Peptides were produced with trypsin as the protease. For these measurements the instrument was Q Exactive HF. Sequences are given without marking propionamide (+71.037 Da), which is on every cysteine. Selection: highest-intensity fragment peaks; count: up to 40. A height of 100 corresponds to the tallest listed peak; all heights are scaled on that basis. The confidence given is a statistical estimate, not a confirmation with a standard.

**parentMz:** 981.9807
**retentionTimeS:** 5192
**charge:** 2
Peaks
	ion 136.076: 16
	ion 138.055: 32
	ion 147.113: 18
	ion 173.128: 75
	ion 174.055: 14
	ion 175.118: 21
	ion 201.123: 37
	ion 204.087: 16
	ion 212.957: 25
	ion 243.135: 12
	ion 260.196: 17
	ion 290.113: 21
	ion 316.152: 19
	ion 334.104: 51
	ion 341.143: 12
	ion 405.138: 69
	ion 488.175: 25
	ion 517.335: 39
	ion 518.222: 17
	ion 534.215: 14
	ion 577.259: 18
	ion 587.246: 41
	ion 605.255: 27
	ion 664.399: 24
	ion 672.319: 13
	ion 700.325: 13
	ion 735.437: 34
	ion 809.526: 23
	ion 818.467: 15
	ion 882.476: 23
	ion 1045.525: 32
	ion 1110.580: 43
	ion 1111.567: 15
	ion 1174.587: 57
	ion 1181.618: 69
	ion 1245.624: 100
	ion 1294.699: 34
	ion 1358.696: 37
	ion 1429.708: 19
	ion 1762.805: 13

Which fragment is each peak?
- y(1), 147.113
- y(2), 260.196
- y(5), 517.335
- y(6), 664.399
- y(7), 735.437
- y(8), 882.476
- y(9), 1045.525
- y(10), 1174.587
- y(11), 1245.624
- y(12), 1358.696
- y(15), 1762.805
- b(2), 201.123
- b(3), 316.152
- b(4), 534.215
- b(5), 605.255
- y(10)-64, 1110.580
- y(11)-64, 1181.618
- y(12)-64, 1294.699
- b(5)-18, 587.246
- b(6)-18, 700.325
- a(2), 173.128
- a(5), 577.259
- int. W[Dioxidation]A, 290.113
- int. DW[Dioxidation], 334.104
- int. DW[Dioxidation]A, 405.138
- int. DW[Dioxidation]AL, 518.222
- immonium Y, 136.076

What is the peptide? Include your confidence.
TVDW[Dioxidation]ALAEYM[Oxidation]AFGSLLK (highly likely)

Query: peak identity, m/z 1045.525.
Ion y(9) is the peak at m/z 1045.525: the last 9 residues (YMAFGSLLK), charge 1+.

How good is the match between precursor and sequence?
m/z calculated: 981.9795. Resulting error: +1.2 ppm.